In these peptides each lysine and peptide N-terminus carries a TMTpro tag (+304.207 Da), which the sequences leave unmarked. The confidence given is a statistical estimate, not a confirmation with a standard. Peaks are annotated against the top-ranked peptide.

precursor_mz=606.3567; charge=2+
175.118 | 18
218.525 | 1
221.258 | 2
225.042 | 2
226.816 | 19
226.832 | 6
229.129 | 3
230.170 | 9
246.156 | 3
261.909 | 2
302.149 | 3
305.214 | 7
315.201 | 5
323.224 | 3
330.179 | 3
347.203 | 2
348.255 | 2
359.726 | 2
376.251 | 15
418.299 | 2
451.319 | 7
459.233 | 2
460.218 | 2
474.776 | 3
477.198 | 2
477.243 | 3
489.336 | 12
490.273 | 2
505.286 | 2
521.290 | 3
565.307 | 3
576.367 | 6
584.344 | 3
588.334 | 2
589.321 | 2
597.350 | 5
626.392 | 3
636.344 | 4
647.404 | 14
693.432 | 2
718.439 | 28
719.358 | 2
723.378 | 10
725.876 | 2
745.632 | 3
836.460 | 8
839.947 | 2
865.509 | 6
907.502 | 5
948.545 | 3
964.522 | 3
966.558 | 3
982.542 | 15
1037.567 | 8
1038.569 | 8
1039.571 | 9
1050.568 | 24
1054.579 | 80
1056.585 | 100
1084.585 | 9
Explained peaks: y1+ = 175.12, y2+ = 246.16, y3+ = 347.20, y5+ = 565.31, y6+ = 636.34, y7+ = 723.38, y8+ = 836.46, b1+ = 376.25, b2+ = 489.34, b3+ = 576.37, b4+ = 647.40, b5+ = 718.44, b6+ = 865.51, b7+ = 966.56, y2-NH3+ = 229.13, y3-NH3+ = 330.18, y4-NH3+ = 477.24, b7-H2O+ = 948.55, a1+ = 348.26, parent-H2O++ = 597.35, tag ion = 305.21
Possible sequences:
1. AISAAFTAR, probability 99%
Modifications: only the fixed ones
Chemical formula: C48[13C]7H91N13[15N]2O15
Share of listed intensity explained: 30%
Cleavages seen: 8 of 8

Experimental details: Enzyme used for proteolysis: trypsin. Data were collected on Orbitrap Fusion Lumos.